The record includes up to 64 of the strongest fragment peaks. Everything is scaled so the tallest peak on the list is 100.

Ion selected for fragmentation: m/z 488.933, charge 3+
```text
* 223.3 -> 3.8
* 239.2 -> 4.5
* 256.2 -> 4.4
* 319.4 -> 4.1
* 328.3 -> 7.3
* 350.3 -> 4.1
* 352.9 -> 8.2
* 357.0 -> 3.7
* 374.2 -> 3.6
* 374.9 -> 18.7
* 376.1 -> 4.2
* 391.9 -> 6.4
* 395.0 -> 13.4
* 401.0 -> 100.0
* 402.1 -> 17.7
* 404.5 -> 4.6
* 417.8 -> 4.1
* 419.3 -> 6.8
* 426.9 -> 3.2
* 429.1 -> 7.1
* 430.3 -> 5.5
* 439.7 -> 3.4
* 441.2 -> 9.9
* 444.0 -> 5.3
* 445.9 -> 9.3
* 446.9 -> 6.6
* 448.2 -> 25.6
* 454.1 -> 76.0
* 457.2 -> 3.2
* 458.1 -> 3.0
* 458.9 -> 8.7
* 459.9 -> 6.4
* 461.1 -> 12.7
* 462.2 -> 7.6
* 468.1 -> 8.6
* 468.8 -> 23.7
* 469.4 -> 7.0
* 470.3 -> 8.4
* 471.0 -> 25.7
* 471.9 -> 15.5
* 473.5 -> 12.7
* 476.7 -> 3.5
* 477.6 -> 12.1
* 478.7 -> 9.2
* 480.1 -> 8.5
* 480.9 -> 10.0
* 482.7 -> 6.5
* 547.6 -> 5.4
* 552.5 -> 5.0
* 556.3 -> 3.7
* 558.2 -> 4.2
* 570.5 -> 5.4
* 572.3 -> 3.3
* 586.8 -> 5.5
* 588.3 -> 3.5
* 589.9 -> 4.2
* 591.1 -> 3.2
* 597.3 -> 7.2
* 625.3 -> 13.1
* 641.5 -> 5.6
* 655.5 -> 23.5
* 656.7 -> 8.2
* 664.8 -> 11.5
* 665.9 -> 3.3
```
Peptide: unidentified
Precursor neutral mass: 1463.777 Da

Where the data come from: Material from Mus musculus was analysed. Soleus muscle proteins, apparently split into soluble and insoluble fractions, tryptic digestion, LC-MS/MS data-dependent acquisition on LTQ Orbitrap Elite; Mascot search against UniProt, 1% FDR; label-free quantification in Progenesis. Digestion of the proteins employed trypsin. Precursors were fragmented using CID; instrument: LTQ Orbitrap Elite. MS2 resolution: low (0.5 m/z tolerance).